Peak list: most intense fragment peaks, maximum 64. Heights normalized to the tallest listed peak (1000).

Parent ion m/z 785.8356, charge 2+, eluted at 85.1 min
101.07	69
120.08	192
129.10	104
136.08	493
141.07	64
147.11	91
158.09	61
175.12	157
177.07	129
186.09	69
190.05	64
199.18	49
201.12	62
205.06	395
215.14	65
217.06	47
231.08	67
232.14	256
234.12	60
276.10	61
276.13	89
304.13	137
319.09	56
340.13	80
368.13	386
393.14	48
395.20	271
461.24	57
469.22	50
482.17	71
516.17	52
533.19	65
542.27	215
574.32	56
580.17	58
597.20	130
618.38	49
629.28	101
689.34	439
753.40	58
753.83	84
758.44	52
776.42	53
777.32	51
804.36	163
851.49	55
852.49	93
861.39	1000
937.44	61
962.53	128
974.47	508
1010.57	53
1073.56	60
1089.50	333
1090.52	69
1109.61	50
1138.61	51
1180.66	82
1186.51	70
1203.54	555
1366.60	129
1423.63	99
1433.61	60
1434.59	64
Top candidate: M(+15.99)GYNDLGDFFYGR (0.99)
Elemental formula: C71H95N17O22S
Backbone bonds with an ion: 12 of 12
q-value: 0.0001
Measured neutral mass: 1569.657 Da
Fragment matches: 120.08 -> immonium F, 136.08 -> immonium Y, 141.07 -> b2-CH4SO, 158.09 -> y1-NH3, 175.12 -> y1, 177.07 -> a2, 205.06 -> b2, 232.14 -> y2, 304.13 -> b3-CH4SO, 340.13 -> a3, 368.13 -> b3, 393.14 -> int. YND, 395.20 -> y3, 482.17 -> b4, 533.19 -> b5-CH4SO, 542.27 -> y4, 580.17 -> b5-NH3, 597.20 -> b5, 689.34 -> y5, 753.83 -> precursor-CH4SO^2+, 777.32 -> precursor-NH3^2+, 804.36 -> y6, 861.39 -> y7, 974.47 -> y8, 1089.50 -> y9, 1186.51 -> y10-NH3, 1203.54 -> y10, 1366.60 -> y11, 1423.63 -> y12
Likely interfering peptide: NAEKDAPPNLTLQGFAIIDQAK, 3+, precursor 785.42. Ions: 147.11 -> y1, 186.09 -> b2, 574.32 -> y5, 758.44 -> y7, 937.44 -> b9, 962.53 -> y9

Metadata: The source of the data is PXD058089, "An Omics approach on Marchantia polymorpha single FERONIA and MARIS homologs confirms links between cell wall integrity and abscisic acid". Organism: Marchantia polymorpha. Experimental condition: run type: fraction series; material: thallus with rhizoids; pooled conditions: Tak-1, Tak-2, Mpfer-1, Mpmri-1; extract: strong cation exchange fractionation; fraction: SCX fraction 7. The sample was digested using trypsin. The fragmentation method was HCD, and the measurements were made on Q Exactive Plus.